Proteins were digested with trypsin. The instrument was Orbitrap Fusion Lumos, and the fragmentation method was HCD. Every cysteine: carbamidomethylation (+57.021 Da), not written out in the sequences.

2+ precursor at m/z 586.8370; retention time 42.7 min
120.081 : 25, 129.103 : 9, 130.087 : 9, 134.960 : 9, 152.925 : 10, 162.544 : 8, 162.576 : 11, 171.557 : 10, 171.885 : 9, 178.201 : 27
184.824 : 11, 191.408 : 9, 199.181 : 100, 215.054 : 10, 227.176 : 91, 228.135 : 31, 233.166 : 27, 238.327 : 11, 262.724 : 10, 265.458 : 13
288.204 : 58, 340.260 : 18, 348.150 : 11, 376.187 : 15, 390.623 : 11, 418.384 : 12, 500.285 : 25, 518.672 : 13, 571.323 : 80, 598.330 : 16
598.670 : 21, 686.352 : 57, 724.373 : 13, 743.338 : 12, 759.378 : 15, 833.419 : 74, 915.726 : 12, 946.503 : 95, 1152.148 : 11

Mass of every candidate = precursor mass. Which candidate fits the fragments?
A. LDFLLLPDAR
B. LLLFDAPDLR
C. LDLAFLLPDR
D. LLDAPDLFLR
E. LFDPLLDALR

B = LLLFDAPDLR.

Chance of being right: 99%
Matched peaks: y2 at 288.20, y4 at 500.29, y5 at 571.32, y6 at 686.35, y7 at 833.42, y8 at 946.50, b2 at 227.18, b3 at 340.26, a2 at 199.18, internal LFD at 376.19, imm(F) at 120.08